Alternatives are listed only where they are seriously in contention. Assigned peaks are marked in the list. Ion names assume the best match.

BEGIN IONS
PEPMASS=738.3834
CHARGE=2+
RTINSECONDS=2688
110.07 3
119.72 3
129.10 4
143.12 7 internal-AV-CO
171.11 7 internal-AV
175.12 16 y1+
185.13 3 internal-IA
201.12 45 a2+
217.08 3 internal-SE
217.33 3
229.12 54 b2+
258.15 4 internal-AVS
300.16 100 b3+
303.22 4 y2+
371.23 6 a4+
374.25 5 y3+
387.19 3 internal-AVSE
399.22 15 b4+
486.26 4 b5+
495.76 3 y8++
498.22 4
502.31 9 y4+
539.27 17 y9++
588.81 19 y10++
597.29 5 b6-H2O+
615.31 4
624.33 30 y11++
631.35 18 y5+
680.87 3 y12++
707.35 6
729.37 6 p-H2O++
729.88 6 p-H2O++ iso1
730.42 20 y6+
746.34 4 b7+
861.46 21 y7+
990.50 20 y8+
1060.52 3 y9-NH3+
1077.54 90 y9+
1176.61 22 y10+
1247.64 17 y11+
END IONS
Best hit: DIAVSEMVEQAKR
Match probability: 99%
PTMs: none
Formula: C61H106N18O22S
Precursor mass error: +4.9 ppm
Explained intensity: 96%
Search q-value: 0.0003
Neutral mass: 1474.752 Da
Stretches of unproven order: none

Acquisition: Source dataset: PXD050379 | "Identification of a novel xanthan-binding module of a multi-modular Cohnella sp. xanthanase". Material from Cohnella sp. was analysed. Proteolysis: trypsin. The measurements used Q Exactive HF as the mass spectrometer and HCD for fragmentation.